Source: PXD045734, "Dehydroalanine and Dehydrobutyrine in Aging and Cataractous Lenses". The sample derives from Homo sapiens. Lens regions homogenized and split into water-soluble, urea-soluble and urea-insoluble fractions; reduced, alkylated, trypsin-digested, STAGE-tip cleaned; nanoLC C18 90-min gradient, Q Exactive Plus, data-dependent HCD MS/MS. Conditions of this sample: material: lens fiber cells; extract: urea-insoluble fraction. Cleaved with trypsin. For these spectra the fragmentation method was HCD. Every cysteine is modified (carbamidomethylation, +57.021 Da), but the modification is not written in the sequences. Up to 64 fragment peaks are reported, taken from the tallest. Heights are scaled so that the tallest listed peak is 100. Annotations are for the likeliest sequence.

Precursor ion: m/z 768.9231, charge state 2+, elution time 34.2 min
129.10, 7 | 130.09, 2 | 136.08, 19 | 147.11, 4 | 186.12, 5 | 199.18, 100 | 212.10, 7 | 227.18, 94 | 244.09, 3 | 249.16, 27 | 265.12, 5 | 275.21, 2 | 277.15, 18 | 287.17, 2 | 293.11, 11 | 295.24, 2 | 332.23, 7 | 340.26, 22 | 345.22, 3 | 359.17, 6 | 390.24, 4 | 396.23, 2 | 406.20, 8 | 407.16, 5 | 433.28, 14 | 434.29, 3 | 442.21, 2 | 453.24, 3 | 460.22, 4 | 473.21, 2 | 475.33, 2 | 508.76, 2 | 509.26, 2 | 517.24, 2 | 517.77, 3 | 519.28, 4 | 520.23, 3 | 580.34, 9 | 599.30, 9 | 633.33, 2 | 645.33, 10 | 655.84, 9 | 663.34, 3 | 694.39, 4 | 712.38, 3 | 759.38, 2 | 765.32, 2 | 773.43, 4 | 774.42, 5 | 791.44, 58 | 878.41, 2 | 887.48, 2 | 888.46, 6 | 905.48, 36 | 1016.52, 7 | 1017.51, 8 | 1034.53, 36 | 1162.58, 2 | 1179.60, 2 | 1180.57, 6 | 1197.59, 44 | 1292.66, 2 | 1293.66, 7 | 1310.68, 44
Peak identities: 147.11 = y_1, 275.21 = y_2, 332.23 = y_3, 433.28 = y_4, 580.34 = y_5, 694.39 = y_6, 791.44 = y_7, 396.23 = y_7^2, 905.48 = y_8, 453.24 = y_8^2, 1034.53 = y_9, 517.77 = y_9^2, 1197.59 = y_10, 599.30 = y_10^2, 1310.68 = y_11, 655.84 = y_11^2, 712.38 = y_12^2, 227.18 = b_2, 340.26 = b_3, 129.10 = y_1-H2O, 130.09 = y_1-NH3, 773.43 = y_7-H2O, 774.42 = y_7-NH3, 887.48 = y_8-H2O, 888.46 = y_8-NH3, 1016.52 = y_9-H2O, 1017.51 = y_9-NH3, 508.76 = y_9-H2O^2, 1180.57 = y_10-NH3, 1292.66 = y_11-H2O, 1293.66 = y_11-NH3, 199.18 = a_2, 186.12 = int(GK), 212.10 = int(NP), 244.09 = int(EN), 249.16 = int(LY-CO), 265.12 = int(YE-CO), 277.15 = int(LY), 287.17 = int(TGK), 293.11 = int(YE), 359.17 = int(PNF), 390.24 = int(ILY), 406.20 = int(LYE), 407.16 = int(YEN), 460.22 = int(PNFT), 473.21 = int(NPNF), 517.24 = int(PNFTG), 519.28 = int(ILYE), 645.33 = int(PNFTGK), 136.08 = imm. Y, 509.26 = y_9-H2O^2+i
Best match: IILYENPNFTGKK (prob. 99%)
Formula: C72H113N17O20; Calculated monoisotopic mass: 1535.8348 Da; Precursor error: -2.0 ppm; Matched intensity: 96%; Cleavages seen: 12 of 12; Protein match: Beta-crystallin B2 (CRYBB2, P43320); Position in protein: 109-121; Organism: Homo sapiens; Stretches of unproven order: none